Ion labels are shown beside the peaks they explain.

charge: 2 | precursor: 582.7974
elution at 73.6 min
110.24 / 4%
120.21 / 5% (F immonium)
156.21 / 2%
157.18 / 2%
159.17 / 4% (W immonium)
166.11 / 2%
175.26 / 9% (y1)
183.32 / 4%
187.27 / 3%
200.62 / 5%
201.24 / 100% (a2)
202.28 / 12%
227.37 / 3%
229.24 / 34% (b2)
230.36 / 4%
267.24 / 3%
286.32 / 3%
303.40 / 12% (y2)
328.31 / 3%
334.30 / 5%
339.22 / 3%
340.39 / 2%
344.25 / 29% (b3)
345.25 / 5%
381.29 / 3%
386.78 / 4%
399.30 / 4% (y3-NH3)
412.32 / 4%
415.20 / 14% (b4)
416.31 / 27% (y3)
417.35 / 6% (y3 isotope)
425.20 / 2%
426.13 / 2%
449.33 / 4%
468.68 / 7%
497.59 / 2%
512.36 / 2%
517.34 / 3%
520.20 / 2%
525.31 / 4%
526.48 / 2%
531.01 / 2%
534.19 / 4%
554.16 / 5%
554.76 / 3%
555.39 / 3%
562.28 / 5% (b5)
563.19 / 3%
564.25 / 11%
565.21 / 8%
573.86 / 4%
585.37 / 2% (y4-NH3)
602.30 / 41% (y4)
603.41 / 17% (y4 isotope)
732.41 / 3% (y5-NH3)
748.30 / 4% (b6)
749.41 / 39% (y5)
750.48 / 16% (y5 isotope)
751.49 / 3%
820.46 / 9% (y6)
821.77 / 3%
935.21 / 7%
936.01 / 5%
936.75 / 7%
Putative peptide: DIDAFWLQR as its M+1 isotope
Reliability: 90%
Runners-up: NNLIM[Oxidation]M[Oxidation]LQR - 5%
The evidence is split between these peptides.
PTMs: none | Share of listed intensity explained: 68% | Order not fixed by the main ion series: D1-I2

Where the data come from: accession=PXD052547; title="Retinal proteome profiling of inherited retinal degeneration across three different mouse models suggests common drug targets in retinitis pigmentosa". Sample organism: Mus musculus. The study profiles the retinal proteome of three inherited retinal degeneration mouse models (rd10, RhoP23H/WT and Rpe65 knockout) against age- and sex-matched wild-type mice to find shared disease pathways and drug targets in retinitis pigmentosa. Cohorts were raised at two institutions and measured in three facilities with data-dependent or data-independent acquisition. The runs here are P23H heterozygous retinas from one data-dependent acquisition cohort. Experimental condition: material: retina; genotype: RhoP23H/WT heterozygous; health: retinitis pigmentosa model (autosomal dominant). Digest: trypsin. Measured on Orbitrap Fusion Lumos (HCD). MS2 resolution: low (0.5 m/z tolerance).